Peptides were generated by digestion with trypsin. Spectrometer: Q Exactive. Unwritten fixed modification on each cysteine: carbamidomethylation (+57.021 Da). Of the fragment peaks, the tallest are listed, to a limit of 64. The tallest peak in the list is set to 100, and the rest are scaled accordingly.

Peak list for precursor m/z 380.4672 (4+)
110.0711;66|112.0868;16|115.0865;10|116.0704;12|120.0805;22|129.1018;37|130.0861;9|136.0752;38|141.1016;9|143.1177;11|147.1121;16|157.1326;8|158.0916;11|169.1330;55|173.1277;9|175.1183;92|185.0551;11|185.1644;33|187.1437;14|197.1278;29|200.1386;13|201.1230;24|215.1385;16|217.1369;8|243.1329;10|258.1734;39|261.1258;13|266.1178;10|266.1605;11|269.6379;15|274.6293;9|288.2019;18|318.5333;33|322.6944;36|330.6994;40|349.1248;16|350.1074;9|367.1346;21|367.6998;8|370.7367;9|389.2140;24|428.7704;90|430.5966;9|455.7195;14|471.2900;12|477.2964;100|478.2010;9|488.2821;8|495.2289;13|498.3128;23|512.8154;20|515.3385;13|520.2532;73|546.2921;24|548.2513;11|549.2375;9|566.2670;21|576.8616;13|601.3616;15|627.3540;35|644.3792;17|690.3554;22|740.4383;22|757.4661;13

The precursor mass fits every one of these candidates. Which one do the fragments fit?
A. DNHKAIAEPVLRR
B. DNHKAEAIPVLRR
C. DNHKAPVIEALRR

Answer: C
Count the b and y ions that match: 9 for A, 9 for B and 15 for C.

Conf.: 0.99
Annotated peaks: 477.2964 -> y8²⁺; 175.1183 -> y1; 428.7704 -> y7²⁺; 110.0711 -> H immonium; 169.1330 -> PV-CO internal; 258.1734 -> y4²⁺; 322.6944 -> y5²⁺; 627.3540 -> y5-NH3; 318.5333 -> y8³⁺; 197.1278 -> PV internal; 498.3128 -> y4-NH3; 740.4383 -> y6-NH3; 367.1346 -> b3; 566.2670 -> b5; 512.8154 -> y9²⁺; 644.3792 -> y5; 112.0868 -> R-NH3 immonium; 215.1385 -> IE-CO internal; 349.1248 -> b3-H2O; 576.8616 -> y10²⁺; 515.3385 -> y4; 757.4661 -> y6; 200.1386 -> KA internal; 495.2289 -> b4; 158.0916 -> y1-NH3; 266.1605 -> HK internal; 548.2513 -> b5-H2O; 243.1329 -> IE internal; 478.2010 -> b4-NH3; 350.1074 -> b3-NH3; 274.6293 -> b5-H2O²⁺; 430.5966 -> y11³⁺; 549.2375 -> b5-NH3